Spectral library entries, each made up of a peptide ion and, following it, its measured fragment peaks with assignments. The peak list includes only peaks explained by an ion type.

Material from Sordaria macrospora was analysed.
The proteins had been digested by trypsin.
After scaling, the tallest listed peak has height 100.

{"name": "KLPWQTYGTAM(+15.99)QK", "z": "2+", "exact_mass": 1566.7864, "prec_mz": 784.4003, "Mz": [129.102, 130.086, 136.076, 147.113, 159.092, 242.186, 258.145, 275.172, 412.197, 422.207, 651.310, 655.305, 663.811, 775.881, 814.373, 851.428, 915.421, 1026.460, 1043.482, 1262.607, 1326.602], "abundance": [100.0, 7.6, 5.2, 14.8, 3.0, 11.2, 5.8, 4.5, 34.6, 4.4, 22.0, 7.4, 4.6, 5.3, 22.7, 9.1, 34.9, 14.9, 30.8, 6.3, 8.5], "ion": ["y1-18", "y1-17", "immonium Y", "y1", "immonium W", "b2", "y2-17", "y2", "PWQ internal", "y3", "y6", "y11-17^2", "y11^2", "precursor-17^2", "y7", "y8-64", "y8", "y9-17", "y9", "y11-64", "y11"]}
Match probability: 99%